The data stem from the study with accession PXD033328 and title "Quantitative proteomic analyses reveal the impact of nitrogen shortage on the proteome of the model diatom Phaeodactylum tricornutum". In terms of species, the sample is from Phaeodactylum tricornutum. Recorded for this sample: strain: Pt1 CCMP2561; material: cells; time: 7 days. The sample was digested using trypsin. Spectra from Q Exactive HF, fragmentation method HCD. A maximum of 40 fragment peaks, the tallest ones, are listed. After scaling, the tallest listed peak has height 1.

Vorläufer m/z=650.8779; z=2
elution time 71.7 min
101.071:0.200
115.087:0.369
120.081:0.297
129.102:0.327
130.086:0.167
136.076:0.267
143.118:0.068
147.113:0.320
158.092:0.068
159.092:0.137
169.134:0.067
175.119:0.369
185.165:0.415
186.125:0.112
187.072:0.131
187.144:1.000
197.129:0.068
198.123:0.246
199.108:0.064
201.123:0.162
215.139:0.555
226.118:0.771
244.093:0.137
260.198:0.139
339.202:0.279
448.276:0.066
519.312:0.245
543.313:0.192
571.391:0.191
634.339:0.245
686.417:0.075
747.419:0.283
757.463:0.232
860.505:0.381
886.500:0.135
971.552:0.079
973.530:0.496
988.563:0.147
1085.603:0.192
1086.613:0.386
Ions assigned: 158.092: y1-NH3, 175.119: y1, 187.144: a2, 197.129: b2-H2O, 215.139: b2, 571.391: y5, 686.417: y6, 757.463: y7, 886.500: y8, 973.530: y9, 1086.613: y10
Top candidate: TLLSEADVVVVR [99%]
Theoretical neutral mass: 1299.7398 Da
Precursor mass error: +1.1 ppm
Explained intensity: 35%
Backbone bonds with an ion: 7 of 11
Stretches of unproven order: T1-L2